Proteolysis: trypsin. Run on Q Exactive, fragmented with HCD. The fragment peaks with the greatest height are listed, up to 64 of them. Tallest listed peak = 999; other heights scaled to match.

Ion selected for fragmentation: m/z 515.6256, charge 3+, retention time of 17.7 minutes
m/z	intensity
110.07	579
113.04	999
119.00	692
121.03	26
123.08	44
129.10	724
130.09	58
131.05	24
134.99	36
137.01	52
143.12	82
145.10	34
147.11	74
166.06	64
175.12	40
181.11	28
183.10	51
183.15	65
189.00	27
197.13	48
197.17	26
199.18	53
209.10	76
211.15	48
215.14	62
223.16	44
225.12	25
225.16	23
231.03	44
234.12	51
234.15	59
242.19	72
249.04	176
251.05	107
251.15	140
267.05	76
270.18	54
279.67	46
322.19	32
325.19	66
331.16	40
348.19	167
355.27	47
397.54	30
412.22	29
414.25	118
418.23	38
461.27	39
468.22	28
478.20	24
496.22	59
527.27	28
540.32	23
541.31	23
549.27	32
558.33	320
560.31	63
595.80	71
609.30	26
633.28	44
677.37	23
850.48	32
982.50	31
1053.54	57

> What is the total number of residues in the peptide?
It has 14 residues.

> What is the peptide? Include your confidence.
LKLHADTAHPINSK
Posterior probability: 0.99

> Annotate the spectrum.
Imm-H 110.07, y1-18 129.10, y1-17 130.09, y1 147.11, b2-17 225.16, y2 234.15, b2 242.19, y5(2+) 279.67, LHA internal 322.19, PIN internal 325.19, y3-17 331.16, y3 348.19, b3 355.27, y11(3+) 397.54, PINS internal 412.22, y4 461.27, y10(2+) 527.27, y5-18 540.32, y5 558.33, y11(2+) 595.80, y6-18 677.37, b8 850.48, y9 982.50, y10 1053.54